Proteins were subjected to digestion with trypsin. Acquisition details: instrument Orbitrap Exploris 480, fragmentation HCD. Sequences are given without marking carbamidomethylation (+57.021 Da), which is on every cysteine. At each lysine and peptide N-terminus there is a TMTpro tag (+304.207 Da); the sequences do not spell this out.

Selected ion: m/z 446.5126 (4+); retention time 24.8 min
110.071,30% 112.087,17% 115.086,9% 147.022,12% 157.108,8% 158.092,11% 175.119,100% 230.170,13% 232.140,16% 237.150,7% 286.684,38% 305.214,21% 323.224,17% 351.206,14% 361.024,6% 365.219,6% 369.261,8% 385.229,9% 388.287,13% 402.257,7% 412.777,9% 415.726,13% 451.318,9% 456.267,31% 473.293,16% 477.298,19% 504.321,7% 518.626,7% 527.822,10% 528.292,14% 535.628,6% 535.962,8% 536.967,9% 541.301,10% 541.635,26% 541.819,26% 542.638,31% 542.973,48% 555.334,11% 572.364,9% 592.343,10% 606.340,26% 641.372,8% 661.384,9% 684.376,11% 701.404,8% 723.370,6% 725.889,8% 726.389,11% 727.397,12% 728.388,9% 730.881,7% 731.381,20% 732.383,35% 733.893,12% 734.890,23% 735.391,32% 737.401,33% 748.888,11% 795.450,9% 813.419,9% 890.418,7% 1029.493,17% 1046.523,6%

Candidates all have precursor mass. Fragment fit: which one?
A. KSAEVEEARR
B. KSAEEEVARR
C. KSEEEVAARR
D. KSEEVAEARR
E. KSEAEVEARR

Best fit: C
b and y ions with a match: 5 for A, 5 for B, 15 for C, 10 for D and 7 for E.

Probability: 99%
Matched peaks: 175.12: y(1), 402.26: y(3), 473.29: y(4), 237.15: y(4)^2, 572.36: y(5), 286.68: y(5)^2, 701.40: y(6), 351.21: y(6)^2, 415.73: y(7)^2, 1046.52: y(9), 369.26: b(1)^2, 412.78: b(2)^2, 477.30: b(3)^2, 541.82: b(4)^2, 606.34: b(5)^2, 157.11: y(1)-H2O, 158.09: y(1)-NH3, 385.23: y(3)-NH3, 456.27: y(4)-NH3, 555.33: y(5)-NH3, 684.38: y(6)-NH3, 813.42: y(7)-NH3, 1029.49: y(9)-NH3, 112.09: R-NH3 immonium, 305.21: tag ion